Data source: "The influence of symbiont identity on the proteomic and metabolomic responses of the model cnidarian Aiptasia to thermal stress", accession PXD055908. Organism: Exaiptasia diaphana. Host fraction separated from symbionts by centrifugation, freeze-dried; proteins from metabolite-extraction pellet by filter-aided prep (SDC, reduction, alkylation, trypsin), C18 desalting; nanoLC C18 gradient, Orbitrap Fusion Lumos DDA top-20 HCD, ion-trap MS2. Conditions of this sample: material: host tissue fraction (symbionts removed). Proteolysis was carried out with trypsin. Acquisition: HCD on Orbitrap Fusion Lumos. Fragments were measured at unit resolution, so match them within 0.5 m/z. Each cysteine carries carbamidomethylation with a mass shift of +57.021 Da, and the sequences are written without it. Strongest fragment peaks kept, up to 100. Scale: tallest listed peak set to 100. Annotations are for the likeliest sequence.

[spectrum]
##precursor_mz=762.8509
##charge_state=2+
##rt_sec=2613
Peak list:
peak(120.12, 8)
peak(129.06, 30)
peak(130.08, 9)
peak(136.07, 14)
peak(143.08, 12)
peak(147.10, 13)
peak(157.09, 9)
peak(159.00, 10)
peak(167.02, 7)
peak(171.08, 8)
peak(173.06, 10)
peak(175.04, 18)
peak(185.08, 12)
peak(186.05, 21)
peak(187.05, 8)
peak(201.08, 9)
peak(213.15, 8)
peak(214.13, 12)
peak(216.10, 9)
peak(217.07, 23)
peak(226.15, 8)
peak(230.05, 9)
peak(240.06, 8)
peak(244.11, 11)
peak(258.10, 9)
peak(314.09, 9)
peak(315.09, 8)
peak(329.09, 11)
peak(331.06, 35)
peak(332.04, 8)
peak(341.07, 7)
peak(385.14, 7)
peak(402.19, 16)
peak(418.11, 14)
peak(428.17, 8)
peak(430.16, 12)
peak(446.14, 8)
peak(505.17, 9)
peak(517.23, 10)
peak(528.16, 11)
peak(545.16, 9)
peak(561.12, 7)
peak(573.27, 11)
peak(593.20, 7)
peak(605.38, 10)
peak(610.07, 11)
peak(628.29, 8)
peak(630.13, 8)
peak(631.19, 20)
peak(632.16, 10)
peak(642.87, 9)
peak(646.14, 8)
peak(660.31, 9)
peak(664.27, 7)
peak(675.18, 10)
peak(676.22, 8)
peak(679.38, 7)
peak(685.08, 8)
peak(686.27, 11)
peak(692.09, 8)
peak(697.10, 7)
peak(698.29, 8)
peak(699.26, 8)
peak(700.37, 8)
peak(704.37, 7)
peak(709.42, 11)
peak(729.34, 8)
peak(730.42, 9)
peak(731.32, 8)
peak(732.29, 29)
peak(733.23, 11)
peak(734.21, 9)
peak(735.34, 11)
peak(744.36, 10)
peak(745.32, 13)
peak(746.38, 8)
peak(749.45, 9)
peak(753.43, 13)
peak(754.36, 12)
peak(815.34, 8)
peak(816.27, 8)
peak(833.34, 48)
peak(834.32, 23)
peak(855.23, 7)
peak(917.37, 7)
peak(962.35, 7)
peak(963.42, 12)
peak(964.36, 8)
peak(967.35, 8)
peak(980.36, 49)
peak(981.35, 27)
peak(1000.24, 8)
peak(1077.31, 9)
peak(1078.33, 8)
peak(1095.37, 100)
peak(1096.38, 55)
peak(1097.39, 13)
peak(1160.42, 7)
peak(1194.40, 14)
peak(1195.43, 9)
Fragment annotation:
175.04  y1
418.11  y3
517.23  y4
631.19  y5
732.29  y6
833.34  y7
980.36  y8
1095.37  y9
1194.40  y10
217.07  b2
331.06  b3
430.16  b4
545.16  b5
692.09  b6
815.34  y7-H2O
816.27  y7-NH3
962.35  y8-H2O
963.42  y8-NH3
314.09  b3-NH3
528.16  b5-NH3
675.18  b6-NH3
402.19  a4
664.27  a6
120.12  imm(F)
632.16  y5 iso1
733.23  y6 iso1
834.32  y7 iso1
964.36  y8-NH3 iso1
981.35  y8 iso1
1096.38  y9 iso1
1195.43  y10 iso1
Possible sequences:
1) TDNVDFTTNVNER (confidence 0.99)
Modifications: none; Precursor error: +1.3 ppm; Bonds covered: 10 of 12; Protein: Dystroglycan 1 (A0A913WY11); Residues: 665-677; Species: Exaiptasia diaphana; Stretches of unproven order: T1-D2, N11-E12